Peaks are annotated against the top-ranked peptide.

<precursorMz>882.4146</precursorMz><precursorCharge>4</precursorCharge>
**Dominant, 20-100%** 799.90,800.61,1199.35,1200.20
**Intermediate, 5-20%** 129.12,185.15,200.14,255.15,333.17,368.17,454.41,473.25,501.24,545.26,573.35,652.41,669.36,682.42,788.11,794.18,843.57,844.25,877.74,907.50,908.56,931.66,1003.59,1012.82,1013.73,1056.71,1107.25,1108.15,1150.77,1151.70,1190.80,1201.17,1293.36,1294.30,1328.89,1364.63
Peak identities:
mz,ion
333.17,y3 +SAR
545.26,y5 +PD
682.42,y6 +H
907.50,y8 +PQ
454.41,y8^2
788.11,y13^2
931.66,y16^2 +SLS
1012.82,y17^2 +Y
1056.71,y18^2 +S
1107.25,y19^2 +T
1150.77,y20^2 +S
1199.35,y21^2 +P
799.90,y21^3
1293.36,y23^2 +GM
1328.89,y24^2 +A
501.24,b5
800.61,b8 +SVL
669.36,b7-H2O
473.25,a5
908.56,y8 iso1
Peptide call: ASDNLSVLAAGMPSTSYSLSSHQEWPQHPDSAR
Est. probability: 0.99
PTMs: none
Theoretical neutral mass: 3525.6219 Da
Precursor error: +2.1 ppm
Explained intensity: 62%
Backbone bonds with an ion: 15 of 32
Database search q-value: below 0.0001
Source protein: Cyclin-T2 (Ccnt2, Q7TQK0)
Protein's organism: Mus musculus
Order not fixed by the main ion series: A1-L5, S6-L8, G11-M12, S18-S20, S21-W25, P26-Q27, P29-D30, S31-R33

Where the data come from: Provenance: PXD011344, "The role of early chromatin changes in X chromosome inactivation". Species of origin: Mus musculus. Recorded for this sample: strain: TX1072 female embryonic stem cell line or derived clone; material: embryonic stem cell nuclear extract; extract: anti-FLAG immunoprecipitation, on-bead digest. Proteolysis was carried out with trypsin. Run on Orbitrap Fusion, fragmented with HCD. The fragment scans are low resolution (about ±0.5 m/z).